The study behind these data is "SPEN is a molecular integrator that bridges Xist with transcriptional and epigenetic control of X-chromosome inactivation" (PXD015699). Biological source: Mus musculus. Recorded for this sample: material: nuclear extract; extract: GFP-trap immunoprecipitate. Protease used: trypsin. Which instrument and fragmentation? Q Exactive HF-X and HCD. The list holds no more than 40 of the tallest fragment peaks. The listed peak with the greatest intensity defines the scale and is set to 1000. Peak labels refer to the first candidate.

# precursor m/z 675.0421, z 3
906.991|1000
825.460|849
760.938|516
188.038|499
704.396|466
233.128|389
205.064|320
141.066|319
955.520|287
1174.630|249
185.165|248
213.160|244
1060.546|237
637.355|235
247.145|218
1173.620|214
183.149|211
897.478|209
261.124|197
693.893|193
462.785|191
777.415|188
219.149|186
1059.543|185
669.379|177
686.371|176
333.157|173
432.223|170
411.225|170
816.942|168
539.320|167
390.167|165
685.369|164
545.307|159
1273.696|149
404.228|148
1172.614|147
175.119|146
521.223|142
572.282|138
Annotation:
  175.119 y1
  704.396 y11++
  760.938 y12++
  825.460 y13++
  906.991 y14++
  955.520 y15++
  816.942 y13-NH3++
  897.478 b8-NH3
  183.149 a2
  233.128 int. PY-CO
  261.124 int. PY
  390.167 int. PYE
Proposed peptide: LPYELAINIFQYLNRR (strong, 90%)
Mods: none
Precursor mass error: -0.3 ppm
Matched intensity: 44%
Cleavages seen: 6 of 15
Taxon: Mus musculus
Neutral mass: 2022.104 Da